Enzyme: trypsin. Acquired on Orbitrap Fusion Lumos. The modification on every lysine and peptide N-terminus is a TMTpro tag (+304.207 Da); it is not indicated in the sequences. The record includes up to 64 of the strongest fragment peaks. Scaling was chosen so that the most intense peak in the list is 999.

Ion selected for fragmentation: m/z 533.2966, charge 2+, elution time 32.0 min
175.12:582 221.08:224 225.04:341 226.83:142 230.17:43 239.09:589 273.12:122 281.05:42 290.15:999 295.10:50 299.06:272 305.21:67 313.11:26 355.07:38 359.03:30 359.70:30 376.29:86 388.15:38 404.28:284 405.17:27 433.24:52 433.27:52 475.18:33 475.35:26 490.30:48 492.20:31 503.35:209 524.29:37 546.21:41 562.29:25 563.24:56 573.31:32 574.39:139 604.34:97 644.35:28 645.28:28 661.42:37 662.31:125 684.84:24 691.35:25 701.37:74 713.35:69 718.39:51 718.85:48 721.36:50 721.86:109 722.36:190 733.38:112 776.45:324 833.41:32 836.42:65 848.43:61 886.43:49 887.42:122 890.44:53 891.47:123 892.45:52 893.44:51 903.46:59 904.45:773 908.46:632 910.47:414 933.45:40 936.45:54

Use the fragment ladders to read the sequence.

The precursor is at m/z 533.2966, its charge is 2+, and its neutral mass is 1064.579 Da.

y ions read from the C-terminal end; the starting point is water plus a proton (19.018):
y1 175.12: +156.10 = R
y2 290.15: +115.03 = D
y3 405.17: +115.02 = D
y4 492.20: +87.03 = S
y5 563.24: +71.04 = A
y6 662.31: +99.07 = V
From the final y ion to the full peptide (MH+): 403.28 = V with the terminal +304.21

b series, reading in from the N-terminus, initial value a proton (1.007):
b1 404.28: +403.27 = V with the terminal +304.21
b2 503.35: +99.07 = V
b3 574.39: +71.04 = A
b4 661.42: +87.03 = S
b5 776.45: +115.03 = D
b6 891.47: +115.02 = D
How far from the last b ion to MH+ minus water? 156.11 = R

VVASDDR matches; calculated mass 1064.579 Da.

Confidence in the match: 99%
Assignments: {"y1": 175.12, "y2-NH3": 273.12, "y2": 290.15, "cleaved tag": 305.21, "a1": 376.29, "y3-NH3": 388.15, "b1": 404.28, "y3": 405.17, "y4-NH3": 475.18, "a2": 475.35, "y4": 492.20, "b2": 503.35, "precursor-H2O^2": 524.29, "y5-NH3": 546.21, "y5": 563.24, "b3": 574.39, "y6-NH3": 645.28, "b4": 661.42, "y6": 662.31, "b5": 776.45, "b6": 891.47}